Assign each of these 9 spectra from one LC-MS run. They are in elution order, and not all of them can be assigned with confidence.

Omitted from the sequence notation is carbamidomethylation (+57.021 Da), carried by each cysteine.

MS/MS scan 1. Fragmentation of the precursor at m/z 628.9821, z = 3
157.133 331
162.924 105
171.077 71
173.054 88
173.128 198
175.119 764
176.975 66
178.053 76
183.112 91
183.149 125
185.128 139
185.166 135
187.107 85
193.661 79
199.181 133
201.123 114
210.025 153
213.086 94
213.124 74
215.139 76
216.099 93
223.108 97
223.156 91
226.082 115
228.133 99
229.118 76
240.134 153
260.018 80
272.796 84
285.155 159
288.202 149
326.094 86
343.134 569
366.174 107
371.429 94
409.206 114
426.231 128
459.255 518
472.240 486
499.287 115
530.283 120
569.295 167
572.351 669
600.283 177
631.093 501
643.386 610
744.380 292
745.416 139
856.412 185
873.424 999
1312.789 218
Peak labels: 175.12 y1, 285.16 b5²⁺, 288.20 y2, 472.24 b4, 569.30 b5, 572.35 y5, 643.39 y6
Peptide: KVEDPIGDGDDTALNGIR
Probability: 0.85
Monoisotopic mass: 1883.9225 Da | Backbone bonds with an ion: 6 of 17 | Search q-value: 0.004

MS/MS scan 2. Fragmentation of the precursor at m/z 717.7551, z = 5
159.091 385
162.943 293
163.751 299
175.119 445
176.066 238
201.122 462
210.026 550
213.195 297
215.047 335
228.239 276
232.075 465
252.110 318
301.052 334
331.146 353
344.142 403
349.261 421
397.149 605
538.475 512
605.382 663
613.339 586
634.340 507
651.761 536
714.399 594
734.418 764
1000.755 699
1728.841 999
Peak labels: 175.12 y1, 232.08 b2, 331.15 b3, 397.15 internal-HGSD, 605.38 y5, 734.42 y6
Peptide: ACVIHGSDLKDLSQDQM[+15.9949]DEVLKNHTEIVFAR
Probability: 0.55

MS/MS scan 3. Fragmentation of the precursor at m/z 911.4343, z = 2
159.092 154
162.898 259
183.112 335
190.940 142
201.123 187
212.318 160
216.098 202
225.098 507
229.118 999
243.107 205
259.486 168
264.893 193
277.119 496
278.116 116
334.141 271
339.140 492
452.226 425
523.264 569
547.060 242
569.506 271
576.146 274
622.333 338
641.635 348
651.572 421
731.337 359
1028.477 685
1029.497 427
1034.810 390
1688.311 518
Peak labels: 225.10 b2, 229.12 y2-H2O, 334.14 internal-FEG, 339.14 b3, 452.23 b4, 523.26 b5, 622.33 b6, 1028.48 b9
Peptide: SHNLAVEYNIFEGTEV
Probability: 0.90
Monoisotopic mass: 1820.8581 Da | Backbone bonds with an ion: 6 of 15 | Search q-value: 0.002

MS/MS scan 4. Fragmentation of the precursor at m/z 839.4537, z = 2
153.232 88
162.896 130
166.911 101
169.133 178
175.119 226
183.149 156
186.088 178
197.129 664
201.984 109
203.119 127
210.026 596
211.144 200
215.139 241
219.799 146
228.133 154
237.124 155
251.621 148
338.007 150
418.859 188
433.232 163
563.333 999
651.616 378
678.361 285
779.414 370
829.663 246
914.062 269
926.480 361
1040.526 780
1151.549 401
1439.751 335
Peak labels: 175.12 y1, 197.13 b2-H2O, 215.14 b2, 228.13 internal-VQ, 563.33 y4, 678.36 y5, 779.41 y6, 926.48 y7, 1040.53 y8, 1151.55 y9-NH3
Peptide: ITVPVQNFTN[+0.9840]LQFR
Probability: 0.98
Monoisotopic mass: 1676.8886 Da | Backbone bonds with an ion: 7 of 13 | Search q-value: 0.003

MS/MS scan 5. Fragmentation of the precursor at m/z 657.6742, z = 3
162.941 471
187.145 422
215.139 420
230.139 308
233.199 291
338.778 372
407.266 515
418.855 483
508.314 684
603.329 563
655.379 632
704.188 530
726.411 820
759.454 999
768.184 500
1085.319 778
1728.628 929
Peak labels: 407.27 y3, 508.31 y4, 655.38 y5, 726.41 y6
Peptide: DKVNEMIIGGGMAFTFLK
Probability: 0.60

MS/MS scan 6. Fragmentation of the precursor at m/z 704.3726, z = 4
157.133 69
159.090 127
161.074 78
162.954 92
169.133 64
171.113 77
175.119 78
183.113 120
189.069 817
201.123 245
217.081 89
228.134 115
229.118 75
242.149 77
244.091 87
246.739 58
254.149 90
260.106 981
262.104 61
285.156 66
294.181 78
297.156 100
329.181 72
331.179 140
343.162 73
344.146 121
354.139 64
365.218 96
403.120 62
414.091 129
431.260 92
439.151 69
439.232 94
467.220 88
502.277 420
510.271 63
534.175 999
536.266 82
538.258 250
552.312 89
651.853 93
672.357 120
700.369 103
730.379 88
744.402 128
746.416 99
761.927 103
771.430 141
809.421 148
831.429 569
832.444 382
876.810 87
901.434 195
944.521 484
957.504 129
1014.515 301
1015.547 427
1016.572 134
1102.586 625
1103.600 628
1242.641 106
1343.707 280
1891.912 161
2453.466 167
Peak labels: 161.07 a2, 171.11 internal-AV, 183.11 y3²⁺, 189.07 b2, 201.12 internal-LS, 217.08 internal-SE, 228.13 internal-GAV, 229.12 internal-ID, 242.15 internal-GAL, 244.09 internal-GDA, 260.11 b3, 285.16 internal-GAVG, 294.18 y2, 329.18 internal-GALS, 343.16 internal-AVGD, 344.15 internal-IDD, 365.22 y3, 502.28 y4, 744.40 y6, 831.43 y7, 944.52 y8, 1015.55 y9, 1102.59 y10
Peptide: MGAVGDAVSKIDDLVGALSALSELHAFK
Probability: 0.90
Monoisotopic mass: 2813.4633 Da | Backbone bonds with an ion: 10 of 27 | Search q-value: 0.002

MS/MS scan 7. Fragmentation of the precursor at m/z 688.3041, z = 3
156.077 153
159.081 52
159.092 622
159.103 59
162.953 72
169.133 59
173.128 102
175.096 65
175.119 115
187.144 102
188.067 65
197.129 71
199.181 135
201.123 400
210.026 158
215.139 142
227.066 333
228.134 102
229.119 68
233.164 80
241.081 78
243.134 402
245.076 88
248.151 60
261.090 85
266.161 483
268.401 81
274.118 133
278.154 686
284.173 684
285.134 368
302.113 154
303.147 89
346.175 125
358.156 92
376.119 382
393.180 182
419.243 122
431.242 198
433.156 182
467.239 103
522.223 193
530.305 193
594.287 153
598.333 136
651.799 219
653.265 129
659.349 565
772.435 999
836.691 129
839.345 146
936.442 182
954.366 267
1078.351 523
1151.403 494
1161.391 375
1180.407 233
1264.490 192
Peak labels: 159.09 imm. W, 199.18 a2, 278.15 y2, 393.18 y3, 522.22 y4, 653.27 y5, 839.35 y6, 954.37 y7
Peptide: LLQEMSYIMDWMEDMK
Probability: 0.90
Monoisotopic mass: 2061.8920 Da | Backbone bonds with an ion: 6 of 15 | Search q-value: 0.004

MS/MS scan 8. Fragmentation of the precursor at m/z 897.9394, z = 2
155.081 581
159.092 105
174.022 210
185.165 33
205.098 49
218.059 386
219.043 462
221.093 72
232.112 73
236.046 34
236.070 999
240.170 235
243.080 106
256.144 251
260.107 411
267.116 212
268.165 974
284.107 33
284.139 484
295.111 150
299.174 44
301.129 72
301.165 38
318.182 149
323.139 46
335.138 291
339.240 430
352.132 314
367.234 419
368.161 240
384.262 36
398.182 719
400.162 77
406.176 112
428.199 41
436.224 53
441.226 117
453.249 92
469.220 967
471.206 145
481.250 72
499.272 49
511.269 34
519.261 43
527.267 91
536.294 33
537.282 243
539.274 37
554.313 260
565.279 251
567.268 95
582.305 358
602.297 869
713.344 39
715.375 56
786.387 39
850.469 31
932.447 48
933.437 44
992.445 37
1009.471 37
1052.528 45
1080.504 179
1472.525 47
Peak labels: 159.09 imm. W, 218.06 y2-H2O, 236.07 y2, 267.12 a2, 268.17 internal-LPG, 295.11 b2, 299.17 internal-NAL, 318.18 internal-GFL, 335.14 y3, 352.13 b3, 367.23 internal-PGIV, 368.16 internal-YGF, 398.18 internal-PWN, 469.22 internal-PWNA, 511.27 internal-LPWN, 527.27 internal-PGIVC, 582.31 internal-PWNAL, 602.30 y6, 715.38 y7, 1080.50 b9
Peptide: MYGFLPWNALPGIVCG
Probability: 0.90
Monoisotopic mass: 1793.8633 Da | Backbone bonds with an ion: 6 of 15 | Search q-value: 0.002

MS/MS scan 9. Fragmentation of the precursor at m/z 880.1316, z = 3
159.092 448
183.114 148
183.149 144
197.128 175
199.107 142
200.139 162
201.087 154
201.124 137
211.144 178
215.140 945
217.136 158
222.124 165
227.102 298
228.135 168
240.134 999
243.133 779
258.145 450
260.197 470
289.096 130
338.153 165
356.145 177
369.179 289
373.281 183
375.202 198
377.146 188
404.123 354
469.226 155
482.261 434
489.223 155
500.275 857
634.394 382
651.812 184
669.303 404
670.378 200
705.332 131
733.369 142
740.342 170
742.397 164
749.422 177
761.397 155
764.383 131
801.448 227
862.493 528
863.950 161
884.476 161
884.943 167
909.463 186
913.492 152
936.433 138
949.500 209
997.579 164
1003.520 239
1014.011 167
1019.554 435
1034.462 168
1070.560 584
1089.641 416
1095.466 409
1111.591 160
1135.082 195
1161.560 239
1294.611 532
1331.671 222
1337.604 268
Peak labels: 215.14 a2, 243.13 b2, 260.20 y2, 373.28 y3, 375.20 internal-NFL, 377.15 internal-DNF, 482.26 b4-H2O, 500.28 b4, 634.39 y5, 669.30 b11²⁺, 742.40 b6, 749.42 y6, 862.49 y7, 863.95 y14²⁺, 913.49 y15²⁺, 1089.64 y9, 1337.60 b11
Peptide: IEKELEAVCQDVLNLLDNFLIK, carrying a sodium ion in place of a proton (+21.982 Da) at an undetermined site
Probability: 0.90

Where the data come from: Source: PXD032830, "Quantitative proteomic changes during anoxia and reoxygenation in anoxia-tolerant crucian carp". Sample conditions: organism: Carassius carassius. Digestion was done with trypsin. The data come from Q Exactive.